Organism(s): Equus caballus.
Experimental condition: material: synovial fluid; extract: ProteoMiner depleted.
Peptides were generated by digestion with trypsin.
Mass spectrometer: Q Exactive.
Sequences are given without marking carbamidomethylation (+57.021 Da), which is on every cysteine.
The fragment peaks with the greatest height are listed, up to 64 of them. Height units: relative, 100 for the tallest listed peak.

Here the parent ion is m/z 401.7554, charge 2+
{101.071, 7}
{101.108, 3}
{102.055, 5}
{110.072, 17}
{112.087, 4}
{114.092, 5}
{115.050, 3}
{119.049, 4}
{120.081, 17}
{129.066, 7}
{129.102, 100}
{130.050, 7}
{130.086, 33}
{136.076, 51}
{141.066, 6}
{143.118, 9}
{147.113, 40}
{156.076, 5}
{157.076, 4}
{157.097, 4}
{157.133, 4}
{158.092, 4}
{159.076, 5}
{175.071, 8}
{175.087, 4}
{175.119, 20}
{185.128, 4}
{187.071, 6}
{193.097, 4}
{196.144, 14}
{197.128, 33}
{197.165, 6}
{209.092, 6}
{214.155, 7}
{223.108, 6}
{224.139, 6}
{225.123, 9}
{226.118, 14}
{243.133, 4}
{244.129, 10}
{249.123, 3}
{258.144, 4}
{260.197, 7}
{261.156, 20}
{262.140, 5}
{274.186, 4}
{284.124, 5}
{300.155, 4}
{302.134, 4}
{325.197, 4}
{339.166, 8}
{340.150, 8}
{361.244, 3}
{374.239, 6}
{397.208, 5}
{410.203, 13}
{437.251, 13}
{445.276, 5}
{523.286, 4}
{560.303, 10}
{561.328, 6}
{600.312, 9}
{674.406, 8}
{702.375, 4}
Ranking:
1. KLEATIK: 0.55
2. ELAKTLK: 0.25
Different peptides fit this precursor.
Precursor neutral mass: 801.496 Da
Labelled peaks (top candidate):
101.108	a1+
102.055	imm(E)
129.102	y1-H2O+
130.086	y1-NH3+
147.113	y1+
260.197	y2+
361.244	y3+
561.328	y5+
674.406	y6+